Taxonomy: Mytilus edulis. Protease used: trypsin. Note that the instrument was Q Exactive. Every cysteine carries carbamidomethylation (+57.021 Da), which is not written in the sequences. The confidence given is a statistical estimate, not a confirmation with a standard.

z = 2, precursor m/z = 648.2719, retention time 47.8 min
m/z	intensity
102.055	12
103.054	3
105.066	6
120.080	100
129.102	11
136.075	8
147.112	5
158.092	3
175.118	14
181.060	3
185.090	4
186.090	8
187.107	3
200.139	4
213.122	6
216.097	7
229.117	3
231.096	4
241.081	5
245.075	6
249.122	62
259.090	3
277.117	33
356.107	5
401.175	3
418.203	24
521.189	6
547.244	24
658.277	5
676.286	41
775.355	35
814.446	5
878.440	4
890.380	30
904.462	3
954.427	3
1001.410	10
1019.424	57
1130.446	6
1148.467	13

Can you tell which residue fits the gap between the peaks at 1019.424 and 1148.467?
The step is 129.043; glutamate (E) has residue mass 129.043 and matches it.

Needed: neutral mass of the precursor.
1294.529 Da, i.e. (m/z − 1.00728) × 2.

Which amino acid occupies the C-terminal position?
That is arginine (R).

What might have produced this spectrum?
FEEDVEEGGER
How sure: 99%
Other contenders: none in contention

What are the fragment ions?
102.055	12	immonium E
103.054	3	unassigned
105.066	6	unassigned
120.080	100	immonium F
129.102	11	unassigned
136.075	8	unassigned
147.112	5	unassigned
158.092	3	y1-NH3
175.118	14	y1
181.060	3	unassigned
185.090	4	unassigned
186.090	8	unassigned
187.107	3	unassigned
200.139	4	unassigned
213.122	6	unassigned
216.097	7	unassigned
229.117	3	int. VE
231.096	4	int. EE-CO
241.081	5	int. EE-H2O
245.075	6	int. ED
249.122	62	a2
259.090	3	int. EE
277.117	33	b2
356.107	5	unassigned
401.175	3	y4-NH3
418.203	24	y4
521.189	6	b4
547.244	24	y5
658.277	5	y6-H2O
676.286	41	y6
775.355	35	y7
814.446	5	unassigned
878.440	4	unassigned
890.380	30	y8
904.462	3	unassigned
954.427	3	unassigned
1001.410	10	y9-H2O
1019.424	57	y9
1130.446	6	y10-H2O
1148.467	13	y10

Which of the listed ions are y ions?
y1, y4, y5, y6, y7, y8, y9 and y10.